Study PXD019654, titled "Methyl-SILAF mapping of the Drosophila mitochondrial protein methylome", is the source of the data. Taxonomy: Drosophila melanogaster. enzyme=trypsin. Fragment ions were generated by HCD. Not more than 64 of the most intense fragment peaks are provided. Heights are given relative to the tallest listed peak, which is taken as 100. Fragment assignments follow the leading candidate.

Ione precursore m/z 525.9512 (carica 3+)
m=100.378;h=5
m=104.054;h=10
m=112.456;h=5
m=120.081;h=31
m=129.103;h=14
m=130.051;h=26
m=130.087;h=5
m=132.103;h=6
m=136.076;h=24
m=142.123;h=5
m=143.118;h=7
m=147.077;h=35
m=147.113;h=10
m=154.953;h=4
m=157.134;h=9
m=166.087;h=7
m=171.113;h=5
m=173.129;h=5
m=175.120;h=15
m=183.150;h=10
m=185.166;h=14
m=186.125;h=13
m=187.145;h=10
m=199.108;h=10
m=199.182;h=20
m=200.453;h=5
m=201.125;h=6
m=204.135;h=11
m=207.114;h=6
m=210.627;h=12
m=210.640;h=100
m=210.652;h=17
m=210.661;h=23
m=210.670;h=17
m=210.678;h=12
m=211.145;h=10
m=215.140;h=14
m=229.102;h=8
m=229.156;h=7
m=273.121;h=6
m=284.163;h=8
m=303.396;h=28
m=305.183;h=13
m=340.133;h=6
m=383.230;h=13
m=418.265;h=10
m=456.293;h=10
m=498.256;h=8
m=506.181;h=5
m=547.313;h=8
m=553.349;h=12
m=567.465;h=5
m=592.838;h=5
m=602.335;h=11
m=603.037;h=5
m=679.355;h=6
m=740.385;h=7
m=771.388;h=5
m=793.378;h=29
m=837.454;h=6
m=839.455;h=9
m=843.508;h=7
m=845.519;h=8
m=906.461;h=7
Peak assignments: 147.113: y1; 204.135: y2; 305.183: y3; 418.265: y4; 547.313: y5; 793.378: y7; 906.461: y8; 215.140: b2; 129.103: y1-H2O; 130.087: y1-NH3; 186.125: y2-H2O; 201.125: y4-NH3^2; 284.163: b3-H2O; 383.230: b4-H2O; 187.145: a2; 104.054: imm M
First choice: LTSVPTALDMELTGK
Confidence: almost certain
Chemical formula: C68H118N16O24S | Calculated monoisotopic mass: 1574.8226 Da | Error: +5.8 ppm | Share of listed intensity explained: 23% | Protein: Trifunctional enzyme subunit alpha, mitochondrial (Mtpalpha, Q9V397) | Organism: Drosophila melanogaster | Residues the ladder does not order: L1-T2, S3-A7, D9-M10